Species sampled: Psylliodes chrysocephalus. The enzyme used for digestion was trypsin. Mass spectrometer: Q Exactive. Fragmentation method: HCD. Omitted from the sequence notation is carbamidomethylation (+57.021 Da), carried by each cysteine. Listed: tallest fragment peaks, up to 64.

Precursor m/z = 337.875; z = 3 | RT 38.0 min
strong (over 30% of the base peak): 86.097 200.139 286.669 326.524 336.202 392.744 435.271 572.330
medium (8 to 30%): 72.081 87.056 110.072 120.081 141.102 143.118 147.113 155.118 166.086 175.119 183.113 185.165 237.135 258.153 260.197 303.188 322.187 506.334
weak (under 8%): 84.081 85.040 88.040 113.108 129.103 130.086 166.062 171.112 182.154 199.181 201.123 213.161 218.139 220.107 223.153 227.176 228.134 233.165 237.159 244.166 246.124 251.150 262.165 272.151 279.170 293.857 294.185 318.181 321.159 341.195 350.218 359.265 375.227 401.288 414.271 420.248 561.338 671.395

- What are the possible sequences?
  NILVHIFR
Confidence in the match: high, 99%
Other possibilities: none in contention

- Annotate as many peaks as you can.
  72.081  imm V
86.097  imm L/I
87.056  a1
110.072  imm H
120.081  imm F
175.119  y1
185.165  internal LV-CO
199.181  internal IL-CO
200.139  a2
213.161  internal LV
218.139  y3²⁺
223.153  internal HI-CO
227.176  internal IL
228.134  b2
237.135  internal VH
251.150  internal HI
262.165  y6³⁺
286.669  y4²⁺
322.187  y2
336.202  y5²⁺
350.218  internal LVH
392.744  y6²⁺
435.271  y3
572.330  y4
671.395  y5